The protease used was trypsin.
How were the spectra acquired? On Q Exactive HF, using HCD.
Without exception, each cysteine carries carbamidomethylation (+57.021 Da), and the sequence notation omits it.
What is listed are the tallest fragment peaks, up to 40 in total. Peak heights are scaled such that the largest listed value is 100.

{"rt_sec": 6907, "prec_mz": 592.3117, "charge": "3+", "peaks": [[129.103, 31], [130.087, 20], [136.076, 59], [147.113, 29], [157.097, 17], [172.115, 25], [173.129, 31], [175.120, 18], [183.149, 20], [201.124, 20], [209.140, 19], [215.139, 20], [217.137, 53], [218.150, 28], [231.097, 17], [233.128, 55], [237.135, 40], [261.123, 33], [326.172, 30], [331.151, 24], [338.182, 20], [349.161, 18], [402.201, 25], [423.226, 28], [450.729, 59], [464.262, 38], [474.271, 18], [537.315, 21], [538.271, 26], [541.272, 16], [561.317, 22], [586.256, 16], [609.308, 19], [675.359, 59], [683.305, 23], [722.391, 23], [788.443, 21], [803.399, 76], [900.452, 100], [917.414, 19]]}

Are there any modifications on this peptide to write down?
No modifications to list.

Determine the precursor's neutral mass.
1773.913 Da = 3 × (m/z − 1.00728).

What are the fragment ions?
y1 +K	147.11
y2 +A	218.15
y7	803.40
y7 2+	402.20
y8 +P	900.45
y8 2+	450.73
b3 +NPH	349.16
b5 +VL	561.32
b6 +N	675.36
b6 2+	338.18
b7 +I	788.44
y1-H2O	129.10
y1-NH3	130.09
y2-NH3	201.12
b3-H2O	331.15
internal HV-CO	209.14
internal HV	237.14
internal PLD	326.17
internal PPLD	423.23
internal HVLN	464.26
internal PLDME	586.26
internal PPLDME	683.31

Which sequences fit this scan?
{"NPHVLNISPPLDMEAK": "99%"}